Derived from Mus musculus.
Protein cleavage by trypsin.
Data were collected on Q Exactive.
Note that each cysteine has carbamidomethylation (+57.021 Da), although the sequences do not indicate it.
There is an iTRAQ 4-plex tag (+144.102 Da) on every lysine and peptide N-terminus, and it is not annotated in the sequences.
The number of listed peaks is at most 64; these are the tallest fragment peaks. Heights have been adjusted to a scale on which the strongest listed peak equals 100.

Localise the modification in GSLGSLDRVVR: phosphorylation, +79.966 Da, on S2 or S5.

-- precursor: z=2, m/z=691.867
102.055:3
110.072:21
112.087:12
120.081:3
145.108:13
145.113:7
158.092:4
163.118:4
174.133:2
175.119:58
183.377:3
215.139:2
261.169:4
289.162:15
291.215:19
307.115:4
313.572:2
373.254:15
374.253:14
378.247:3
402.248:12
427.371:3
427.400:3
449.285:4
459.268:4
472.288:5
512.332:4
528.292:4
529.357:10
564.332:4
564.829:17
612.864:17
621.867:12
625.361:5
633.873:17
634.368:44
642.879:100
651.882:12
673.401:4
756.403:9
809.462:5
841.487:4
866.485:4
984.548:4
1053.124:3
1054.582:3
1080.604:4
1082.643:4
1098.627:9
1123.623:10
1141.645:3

Take b2 at 289.162, b3 at 402.248 and b4 at 459.268: this evidence fits S5 and not S2. With the modification at S5, the peptide reads GSLGS(+79.97)LDRVVR.

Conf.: high, 99%
Assigned peaks: 112.087 (Imm-R-NH3), 145.108 (cleaved tag), 158.092 (y1-NH3), 174.133 (a1), 175.119 (y1), 261.169 (a2), 289.162 (b2), 373.254 (y3), 374.253 (a3), 402.248 (b3), 459.268 (b4), 512.332 (y4-NH3), 528.292 (b5-H3PO4), 529.357 (y4), 642.879 (precursor-H3PO4++), 756.403 (b7-H3PO4)